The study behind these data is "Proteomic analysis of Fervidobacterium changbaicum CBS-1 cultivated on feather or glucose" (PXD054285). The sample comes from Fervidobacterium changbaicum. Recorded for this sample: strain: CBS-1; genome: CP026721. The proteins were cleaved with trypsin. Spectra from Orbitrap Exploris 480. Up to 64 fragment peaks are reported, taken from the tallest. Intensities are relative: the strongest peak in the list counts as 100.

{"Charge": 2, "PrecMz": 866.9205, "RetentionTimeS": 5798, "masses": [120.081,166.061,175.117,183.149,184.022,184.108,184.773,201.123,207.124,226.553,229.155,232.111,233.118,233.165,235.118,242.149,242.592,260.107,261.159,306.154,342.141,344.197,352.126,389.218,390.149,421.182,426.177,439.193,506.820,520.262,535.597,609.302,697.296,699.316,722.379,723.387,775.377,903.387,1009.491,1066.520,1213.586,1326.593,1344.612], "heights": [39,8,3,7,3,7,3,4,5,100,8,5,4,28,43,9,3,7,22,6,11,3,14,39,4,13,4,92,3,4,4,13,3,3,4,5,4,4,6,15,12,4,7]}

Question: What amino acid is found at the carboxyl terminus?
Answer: D = aspartate.

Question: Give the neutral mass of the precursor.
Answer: The value is 1731.826 Da, the product of (m/z − 1.00728) and 2.

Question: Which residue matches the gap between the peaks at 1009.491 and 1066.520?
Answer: The step is 57.029; glycine (G) has residue mass 57.021 and matches it.

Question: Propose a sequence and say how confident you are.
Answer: FLQMFGDTALGIPHAD, high, 99%

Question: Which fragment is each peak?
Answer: Imm-F at 120.08 | int PH-CO at 207.12 | int QM-CO at 232.11 | a2 at 233.17 | int PH at 235.12 | int LQ at 242.15 | int QM at 260.11 | b2 at 261.16 | int PHA at 306.15 | y3 at 342.14 | b3 at 389.22 | y4-H2O at 421.18 | y4 at 439.19 | b4 at 520.26 | y6 at 609.30 | y7 at 722.38 | y10 at 1009.49 | y11 at 1066.52 | y12 at 1213.59 | y13-H2O at 1326.59 | y13 at 1344.61

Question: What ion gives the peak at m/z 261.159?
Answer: It is b2 at m/z 261.159: the first 2 residues (FL), charge 1+.

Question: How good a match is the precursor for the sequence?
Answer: A theoretical m/z of 866.9218 puts the error at -1.5 ppm.

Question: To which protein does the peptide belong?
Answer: Pyruvate, phosphate dikinase (CBS1_01605, A0ABX5QQD2), residues 141 to 156.